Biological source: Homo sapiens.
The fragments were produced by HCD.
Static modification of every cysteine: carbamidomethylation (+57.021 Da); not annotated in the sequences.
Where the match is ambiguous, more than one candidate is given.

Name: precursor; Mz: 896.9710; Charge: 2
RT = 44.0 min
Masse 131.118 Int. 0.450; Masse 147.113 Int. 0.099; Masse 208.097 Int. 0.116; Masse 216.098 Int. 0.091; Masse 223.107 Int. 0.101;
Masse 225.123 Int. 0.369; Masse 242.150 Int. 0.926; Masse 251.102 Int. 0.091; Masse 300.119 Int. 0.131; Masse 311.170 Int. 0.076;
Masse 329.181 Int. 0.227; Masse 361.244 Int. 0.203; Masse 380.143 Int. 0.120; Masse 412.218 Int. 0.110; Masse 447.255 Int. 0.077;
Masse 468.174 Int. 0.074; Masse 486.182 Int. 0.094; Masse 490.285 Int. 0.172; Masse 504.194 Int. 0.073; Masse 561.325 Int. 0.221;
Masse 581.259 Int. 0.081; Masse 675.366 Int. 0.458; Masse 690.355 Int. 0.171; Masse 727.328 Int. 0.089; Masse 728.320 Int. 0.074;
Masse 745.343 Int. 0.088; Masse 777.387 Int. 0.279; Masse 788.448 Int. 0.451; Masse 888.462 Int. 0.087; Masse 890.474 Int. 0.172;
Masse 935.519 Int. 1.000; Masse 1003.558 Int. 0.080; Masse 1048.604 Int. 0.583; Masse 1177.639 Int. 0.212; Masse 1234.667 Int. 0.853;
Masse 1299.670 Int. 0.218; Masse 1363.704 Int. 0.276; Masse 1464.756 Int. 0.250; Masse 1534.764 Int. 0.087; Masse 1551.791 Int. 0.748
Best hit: LQSTEGEIFLNAETIK
Estimated confidence: 99%
Next best: nothing close
Molecular formula: C79H129N19O28 | Monoisotopic mass: 1791.9254 Da | Observed mass: 1791.927 Da
Fragment annotation:
  147.113 y1
  361.244 y3
  490.285 y4
  561.325 y5
  675.366 y6
  788.448 y7
  935.519 y8
  1048.604 y9
  1177.639 y10
  1234.667 y11
  1363.704 y12
  1464.756 y13
  1551.791 y14
  242.150 b2
  329.181 b3
  745.343 b7
  1534.764 y14-NH3
  225.123 b2-NH3
  311.170 b3-H2O
  412.218 b4-H2O
  727.328 b7-H2O
  888.462 prec-NH3++
  216.098 QS internal